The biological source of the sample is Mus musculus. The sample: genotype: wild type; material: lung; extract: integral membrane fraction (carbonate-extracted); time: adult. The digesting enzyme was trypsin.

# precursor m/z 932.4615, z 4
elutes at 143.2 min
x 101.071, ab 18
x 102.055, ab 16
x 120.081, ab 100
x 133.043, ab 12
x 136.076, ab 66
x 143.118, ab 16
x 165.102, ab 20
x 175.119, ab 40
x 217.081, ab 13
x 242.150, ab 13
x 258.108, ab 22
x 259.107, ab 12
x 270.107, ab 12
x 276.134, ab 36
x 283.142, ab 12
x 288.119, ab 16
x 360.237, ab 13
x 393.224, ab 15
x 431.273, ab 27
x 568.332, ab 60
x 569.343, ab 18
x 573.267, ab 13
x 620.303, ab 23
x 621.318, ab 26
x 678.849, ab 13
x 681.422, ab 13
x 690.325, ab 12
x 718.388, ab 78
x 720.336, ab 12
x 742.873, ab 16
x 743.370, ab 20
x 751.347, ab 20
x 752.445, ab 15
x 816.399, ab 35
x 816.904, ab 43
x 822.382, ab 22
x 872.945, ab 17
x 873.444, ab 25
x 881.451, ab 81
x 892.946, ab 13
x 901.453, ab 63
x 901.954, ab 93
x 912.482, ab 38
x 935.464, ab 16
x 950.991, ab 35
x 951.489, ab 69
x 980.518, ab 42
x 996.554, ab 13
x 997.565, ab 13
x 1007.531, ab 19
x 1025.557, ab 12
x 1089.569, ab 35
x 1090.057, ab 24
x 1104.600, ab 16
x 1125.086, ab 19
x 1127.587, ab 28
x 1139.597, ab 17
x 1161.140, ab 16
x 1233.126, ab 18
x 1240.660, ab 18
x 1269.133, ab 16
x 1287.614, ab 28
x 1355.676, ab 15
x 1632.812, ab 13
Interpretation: FQSSAVMALQEASEAYLVGLFEDTNLC[Carbamidomethyl]AIHAK[Carbamidomethyl]R (strong)
Modified residues: carbamidomethylation on C27 and carbamidomethylation on K32
Molecular formula: C163H256N44O52S2
Theoretical neutral mass: 3725.8182 Da
Error: -0.3 ppm
Intensity explained: 66%
Stretches of unproven order: F1-Q2, S3-V6, Q10-Y16
Fragment assignments: imm(F) (120.08), y15^2+ isotope (901.95), y16^2+ isotope (951.49), imm(Y) (136.08), y15^2+ (901.45), y4 (568.33), y13^2+ isotope (816.90), y1 (175.12), y7 (912.48), b2 (276.13), y16^2+ (950.99), y13^2+ (816.40), y3 (431.27), y14^2+ isotope (873.44), b6 (620.30), int QE (258.11), b8 (822.38), y12^2+ isotope (743.37), b7 (751.35), y17^2+ (1007.53), y10 (1240.66), imm(Q) (101.07), y14^2+ (872.95), y9 (1139.60), y12^2+ (742.87), int EAS (288.12), b9 (935.46), imm(E) (102.06), y11 (1355.68), y6 (752.45), int AIHA (393.22), int LQ (242.15), y2 (360.24), y5 (681.42), y15-17^2+ (892.95), int SE (217.08), y8 (1025.56), b2-17 (259.11), imm(C(cam)) (133.04), int EAS-18 (270.11)